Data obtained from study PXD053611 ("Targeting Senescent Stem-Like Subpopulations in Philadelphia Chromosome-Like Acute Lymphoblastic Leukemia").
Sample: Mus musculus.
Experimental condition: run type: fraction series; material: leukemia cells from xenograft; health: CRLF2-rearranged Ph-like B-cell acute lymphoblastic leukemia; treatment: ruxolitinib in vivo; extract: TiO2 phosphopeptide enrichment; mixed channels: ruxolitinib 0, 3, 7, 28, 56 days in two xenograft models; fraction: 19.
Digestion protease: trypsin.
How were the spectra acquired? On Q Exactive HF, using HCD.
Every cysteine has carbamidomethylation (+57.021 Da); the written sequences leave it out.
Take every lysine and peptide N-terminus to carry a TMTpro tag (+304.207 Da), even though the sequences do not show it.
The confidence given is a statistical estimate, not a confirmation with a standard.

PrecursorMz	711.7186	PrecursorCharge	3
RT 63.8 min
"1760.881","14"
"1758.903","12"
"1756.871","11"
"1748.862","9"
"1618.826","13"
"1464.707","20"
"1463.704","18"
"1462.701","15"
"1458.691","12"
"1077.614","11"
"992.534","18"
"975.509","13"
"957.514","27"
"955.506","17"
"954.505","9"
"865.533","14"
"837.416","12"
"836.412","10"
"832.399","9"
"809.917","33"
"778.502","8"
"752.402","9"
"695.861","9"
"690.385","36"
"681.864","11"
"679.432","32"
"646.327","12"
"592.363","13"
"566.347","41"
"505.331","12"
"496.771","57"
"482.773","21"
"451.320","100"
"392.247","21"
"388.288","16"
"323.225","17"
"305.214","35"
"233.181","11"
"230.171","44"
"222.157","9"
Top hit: SLSREDM(ox)ESVLDK, 0.99
Elemental formula: C77[13C]14H155N19[15N]4O32S | Precursor error: +2.8 ppm | Explained intensity: 52% | Organism: Mus musculus
Peak annotations:
m/z 451.320: y1
m/z 496.771: b6^2
m/z 566.347: y2
m/z 690.385: precursor-CH4SO^3
m/z 305.214: tag ion
m/z 679.432: y3
m/z 392.247: b1
m/z 992.534: b6
m/z 865.533: y5
m/z 975.509: b6-NH3
m/z 592.363: b3
m/z 1618.826: b12-CH4SO
m/z 505.331: b2
m/z 1077.614: y7-CH4SO
m/z 778.502: y4